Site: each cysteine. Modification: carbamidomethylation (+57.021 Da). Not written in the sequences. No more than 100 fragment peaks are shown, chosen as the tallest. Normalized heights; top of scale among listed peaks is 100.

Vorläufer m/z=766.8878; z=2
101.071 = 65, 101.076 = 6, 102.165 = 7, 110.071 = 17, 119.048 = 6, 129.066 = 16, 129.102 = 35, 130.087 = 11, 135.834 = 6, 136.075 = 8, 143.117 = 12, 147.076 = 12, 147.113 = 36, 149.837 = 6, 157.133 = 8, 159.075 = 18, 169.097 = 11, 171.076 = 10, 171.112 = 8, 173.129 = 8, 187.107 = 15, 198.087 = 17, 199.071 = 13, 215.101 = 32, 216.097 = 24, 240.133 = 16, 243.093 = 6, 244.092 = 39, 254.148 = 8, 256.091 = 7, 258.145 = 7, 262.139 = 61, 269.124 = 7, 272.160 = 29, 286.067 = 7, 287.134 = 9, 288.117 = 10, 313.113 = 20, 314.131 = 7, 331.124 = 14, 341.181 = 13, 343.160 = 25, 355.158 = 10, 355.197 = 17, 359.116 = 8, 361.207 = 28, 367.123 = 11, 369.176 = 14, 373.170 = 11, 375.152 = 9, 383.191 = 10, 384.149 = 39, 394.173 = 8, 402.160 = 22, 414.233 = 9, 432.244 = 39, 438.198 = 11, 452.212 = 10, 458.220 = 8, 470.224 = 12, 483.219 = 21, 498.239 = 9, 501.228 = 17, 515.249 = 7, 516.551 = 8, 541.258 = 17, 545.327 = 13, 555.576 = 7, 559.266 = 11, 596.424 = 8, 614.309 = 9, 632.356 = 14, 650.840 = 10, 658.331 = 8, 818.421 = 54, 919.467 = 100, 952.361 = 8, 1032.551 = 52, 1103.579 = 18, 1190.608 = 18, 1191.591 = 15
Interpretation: VDQSAITGESLAVDK
Match probability: 0.99
Molecular formula: C64H109N17O26 | Theoretical neutral mass: 1531.7730 Da | Precursor mass error: -7.8 ppm | Cleavages seen: 12 of 14 | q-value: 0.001 | Protein match: Plasma membrane ATPase (DASC09_048750, A0AAV5QTI6) | Measured neutral mass: 1531.761 Da | Peptide ends: one end was not made by the enzyme
Fragment assignments: {"101.071": "imm. Q", "129.102": "y1-H2O+", "130.087": "y1-NH3+", "143.117": "int(AV-CO)", "147.113": "y1+", "159.075": "int(SA)", "171.112": "int(AV)", "187.107": "a2+", "198.087": "int(QS-H2O)", "215.101": "b2+", "216.097": "int(QS)", "244.092": "int(DQ)", "254.148": "int(SAI-H2O)", "262.139": "y2+", "269.124": "int(QSA-H2O)", "272.160": "int(SAI)", "287.134": "int(QSA)", "288.117": "int(TGE)", "313.113": "int(DQS-H2O)", "331.124": "int(DQS)", "343.160": "b3+", "361.207": "y3+", "375.152": "int(TGES)", "402.160": "int(DQSA)", "414.233": "y4-H2O+", "432.244": "y4+", "483.219": "b5-H2O+", "501.228": "b5+", "545.327": "y5+", "614.309": "b6+", "632.356": "y6+", "650.840": "y13-H2O++", "818.421": "y8+", "919.467": "y9+", "1032.551": "y10+", "1103.579": "y11+", "1190.608": "y12+"}

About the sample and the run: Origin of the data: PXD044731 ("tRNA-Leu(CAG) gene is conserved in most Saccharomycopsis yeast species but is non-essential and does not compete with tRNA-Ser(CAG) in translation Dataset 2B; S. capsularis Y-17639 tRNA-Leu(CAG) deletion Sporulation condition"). The material is from Saccharomycopsis capsularis. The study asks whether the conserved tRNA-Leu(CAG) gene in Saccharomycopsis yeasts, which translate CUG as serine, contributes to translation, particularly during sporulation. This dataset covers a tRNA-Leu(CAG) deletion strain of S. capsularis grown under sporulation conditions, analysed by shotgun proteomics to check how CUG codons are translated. Recorded for this sample: strain: NRRL Y-17639; genotype: tRNA-Leu(CAG) deletion; material: cells; treatment: sporulation condition; medium: YM agar; time: 24 days at 25 °C. Digested with trypsin. Instrument used: Q Exactive. Fragmentation used: HCD.